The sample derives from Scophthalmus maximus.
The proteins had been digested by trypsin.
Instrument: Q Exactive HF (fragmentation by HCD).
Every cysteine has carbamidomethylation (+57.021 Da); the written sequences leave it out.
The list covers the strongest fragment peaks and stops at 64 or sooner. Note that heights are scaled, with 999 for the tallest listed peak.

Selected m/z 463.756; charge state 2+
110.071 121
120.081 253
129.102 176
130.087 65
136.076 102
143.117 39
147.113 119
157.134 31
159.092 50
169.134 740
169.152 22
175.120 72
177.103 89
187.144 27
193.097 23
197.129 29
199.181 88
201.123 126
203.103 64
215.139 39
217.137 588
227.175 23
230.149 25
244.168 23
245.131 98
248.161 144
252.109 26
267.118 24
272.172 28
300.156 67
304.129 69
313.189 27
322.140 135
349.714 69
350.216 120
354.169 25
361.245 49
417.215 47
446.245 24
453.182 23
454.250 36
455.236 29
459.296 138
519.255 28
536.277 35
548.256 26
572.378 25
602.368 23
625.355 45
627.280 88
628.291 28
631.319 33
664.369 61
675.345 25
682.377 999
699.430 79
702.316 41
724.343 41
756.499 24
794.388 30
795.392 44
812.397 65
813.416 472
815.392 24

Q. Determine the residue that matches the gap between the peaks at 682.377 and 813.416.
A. Gap of 131.039 observed, consistent with residue mass 131.040 for methionine (M).

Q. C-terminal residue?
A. K, lysine.

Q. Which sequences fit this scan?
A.
1. LMGYTLTK 99%

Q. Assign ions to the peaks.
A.
mz,ion
682.377,y6
217.137,a2
813.416,y7
129.102,y1-H2O
248.161,y2
322.140,internal GYT
147.113,y1
136.076,immonium Y
245.131,b2
304.129,internal GYT-H2O
130.087,y1-NH3
664.369,y6-H2O
361.245,y3
625.355,y5
215.139,internal TL
197.129,internal TL-H2O
455.236,prec-NH3(2+)
187.144,internal TL-CO
548.256,b5-H2O
230.149,y2-H2O
453.182,internal MGYT

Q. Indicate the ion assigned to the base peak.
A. You are looking at y6 at m/z 682.377, which corresponds to the last 6 residues (GYTLTK), charge 1+.

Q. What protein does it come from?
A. phosphatidate phosphatase (F2P81_023966, A0A6A4RLH5), residues 960 to 967 (other genes whose proteins hold it: 2).